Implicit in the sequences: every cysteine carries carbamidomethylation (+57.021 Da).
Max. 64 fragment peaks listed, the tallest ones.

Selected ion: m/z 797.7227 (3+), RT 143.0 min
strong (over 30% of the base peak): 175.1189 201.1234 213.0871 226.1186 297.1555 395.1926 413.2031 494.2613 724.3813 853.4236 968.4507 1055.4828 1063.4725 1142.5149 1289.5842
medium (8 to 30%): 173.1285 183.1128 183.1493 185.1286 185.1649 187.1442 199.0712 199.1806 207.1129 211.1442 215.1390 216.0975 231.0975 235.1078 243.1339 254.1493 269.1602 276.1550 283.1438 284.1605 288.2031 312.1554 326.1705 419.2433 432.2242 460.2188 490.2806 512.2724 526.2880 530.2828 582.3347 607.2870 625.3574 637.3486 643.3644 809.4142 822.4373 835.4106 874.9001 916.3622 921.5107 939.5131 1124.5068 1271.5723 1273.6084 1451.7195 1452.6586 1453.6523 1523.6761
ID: ETVTVLPGAAYFSSDESFAMIR
Chance of being right: 99%
Modifications: none; Precursor mass error: -0.1 ppm; Intensity explained: 73%; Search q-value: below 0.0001; Protein match: Succinyl-CoA:3-ketoacid-coenzyme A transferase (oxct1a, A0A8C4H571); Protein positions: 381-402; Order taken from the database: E1-T2, V3-V5, P7-A9
Peak labels:
- y1, 175.1189
- y2, 288.2031
- y3, 419.2433
- y4, 490.2806
- y5, 637.3486
- y6, 724.3813
- y7, 853.4236
- y8, 968.4507
- y9, 1055.4828
- y10, 1142.5149
- y11, 1289.5842
- y12, 1452.6586
- y13, 1523.6761
- y16++, 874.9001
- b2, 231.0975
- b5, 530.2828
- b6, 643.3644
- b10, 939.5131
- y7-H2O, 835.4106
- y10-H2O, 1124.5068
- y11-H2O, 1271.5723
- b2-H2O, 213.0871
- b3-H2O, 312.1554
- b4-H2O, 413.2031
- b5-H2O, 512.2724
- b6-H2O, 625.3574
- b10-H2O, 921.5107
- int(TV-CO), 173.1285
- int(TV-H2O), 183.1128
- int(LP-CO), 183.1493
- int(TV), 201.1234
- int(AY-CO), 207.1129
- int(LP), 211.1442
- int(PGA), 226.1186
- int(AY), 235.1078
- int(PGAA), 297.1555
- int(PGAAY), 460.2188
- int(PGAAYF), 607.2870
- y12 M+1, 1453.6523

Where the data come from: Organism: Dicentrarchus labrax. Conditions of this sample: material: liver; time: 85 days of feeding. Digested with trypsin. Instrument | Q Exactive.